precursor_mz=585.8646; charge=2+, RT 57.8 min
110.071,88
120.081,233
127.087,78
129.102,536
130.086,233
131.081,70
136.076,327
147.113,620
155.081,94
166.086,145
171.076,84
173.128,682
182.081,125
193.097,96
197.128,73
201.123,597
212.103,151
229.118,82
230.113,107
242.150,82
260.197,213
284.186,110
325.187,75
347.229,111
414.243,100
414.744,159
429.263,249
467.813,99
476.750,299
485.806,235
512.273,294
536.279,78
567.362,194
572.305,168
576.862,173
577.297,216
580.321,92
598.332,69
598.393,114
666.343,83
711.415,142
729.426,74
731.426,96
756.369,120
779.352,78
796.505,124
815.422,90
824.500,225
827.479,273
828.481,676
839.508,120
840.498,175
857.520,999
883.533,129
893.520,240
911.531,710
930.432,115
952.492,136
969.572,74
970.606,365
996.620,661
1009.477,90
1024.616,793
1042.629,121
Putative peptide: SIIPRGSLSLK
Match confidence: 99%
Alternatives: none found
Mods: none
Elemental formula: C52H95N15O15
Calculated monoisotopic mass: 1169.7132 Da
Mass error: +1.2 ppm
Explained intensity: 62%
Protein match: Transformation/transcription domain-associated protein (TRRAP, Q9Y4A5)
Protein positions: 213-223
Matched peaks:
- 857.52: y8
- 1024.62: b10
- 911.53: b9
- 173.13: a2
- 996.62: a10
- 147.11: y1
- 201.12: b2
- 129.10: y1-18
- 970.61: y9
- 429.26: y8^2
- 893.52: b9-18
- 485.81: y9^2
- 130.09: y1-17
- 824.50: b8
- 260.20: y2
- 567.36: b5
- 840.50: y8-17
- 576.86: precursor-18^2
- 711.42: b7
- 883.53: a9
- 796.51: a8
- 839.51: y8-18
- 347.23: y3
- 284.19: b5^2
- 414.24: internal RGSL
- 598.33: internal PRGSLS

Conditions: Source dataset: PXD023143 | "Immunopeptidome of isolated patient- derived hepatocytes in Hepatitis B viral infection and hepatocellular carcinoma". The sample was sourced from Homo sapiens. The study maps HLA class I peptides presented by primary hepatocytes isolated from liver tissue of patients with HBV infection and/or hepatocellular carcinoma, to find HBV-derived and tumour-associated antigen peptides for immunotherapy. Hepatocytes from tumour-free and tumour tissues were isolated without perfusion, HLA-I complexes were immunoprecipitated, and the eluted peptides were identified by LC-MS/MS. Sample conditions: extract: HLA-I bound peptides (immunoprecipitation). The peptides under study were measured in the absence of a protease digestion step. Instrument: Orbitrap Fusion Lumos (fragmentation by HCD).